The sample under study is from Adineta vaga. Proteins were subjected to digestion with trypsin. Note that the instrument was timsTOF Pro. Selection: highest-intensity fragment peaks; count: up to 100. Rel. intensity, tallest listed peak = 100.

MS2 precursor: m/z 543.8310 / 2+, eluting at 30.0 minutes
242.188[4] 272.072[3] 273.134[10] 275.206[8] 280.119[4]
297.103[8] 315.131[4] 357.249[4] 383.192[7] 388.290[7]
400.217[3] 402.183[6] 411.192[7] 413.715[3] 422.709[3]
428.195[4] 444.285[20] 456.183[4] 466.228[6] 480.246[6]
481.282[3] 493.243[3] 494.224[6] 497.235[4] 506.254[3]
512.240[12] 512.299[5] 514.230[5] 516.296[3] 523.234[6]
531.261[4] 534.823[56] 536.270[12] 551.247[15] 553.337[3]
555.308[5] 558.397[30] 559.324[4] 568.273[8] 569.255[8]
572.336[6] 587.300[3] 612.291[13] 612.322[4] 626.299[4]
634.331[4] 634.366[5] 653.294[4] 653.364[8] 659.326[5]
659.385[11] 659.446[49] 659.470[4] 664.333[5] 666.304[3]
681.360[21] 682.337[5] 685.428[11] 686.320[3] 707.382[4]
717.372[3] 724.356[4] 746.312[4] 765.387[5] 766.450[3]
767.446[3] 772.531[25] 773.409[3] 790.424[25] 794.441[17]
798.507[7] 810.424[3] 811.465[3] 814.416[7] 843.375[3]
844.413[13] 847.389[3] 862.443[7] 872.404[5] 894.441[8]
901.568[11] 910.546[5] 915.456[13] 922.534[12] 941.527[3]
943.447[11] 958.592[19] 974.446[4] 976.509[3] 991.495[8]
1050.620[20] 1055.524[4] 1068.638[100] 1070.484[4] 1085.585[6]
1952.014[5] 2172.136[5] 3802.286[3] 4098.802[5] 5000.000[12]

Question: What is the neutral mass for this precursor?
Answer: From (m/z − 1.00728) × 2 we get 1085.647 Da.

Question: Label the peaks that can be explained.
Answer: 275.206 [y(2)], 315.131 [b(3)], 388.290 [y(3)], 411.192 [b(4)-NH3], 512.240 [b(5)-NH3], 534.823 [parent-H2O++], 558.397 [y(5)], 568.273 [b(6)-H2O], 569.255 [b(6)-NH3], 659.446 [y(6)], 681.360 [b(7)-H2O], 682.337 [b(7)-NH3], 772.531 [y(7)], 794.441 [b(8)-H2O], 901.568 [y(8)], 922.534 [b(9)-H2O], 958.592 [y(9)]

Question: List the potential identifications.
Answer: QGELTGLLKK (confidence 99%)

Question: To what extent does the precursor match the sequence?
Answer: m/z calculated: 543.8295. Resulting error: +2.7 ppm.

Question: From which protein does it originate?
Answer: NADH-cytochrome b5 reductase (EDS130_LOCUS5363, A0A813TL57, Adineta ricciae), residues 295 to 304 (other genes whose proteins hold it: 3).

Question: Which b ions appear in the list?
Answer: b3.

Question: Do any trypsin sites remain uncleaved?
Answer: After K9; 1 in total.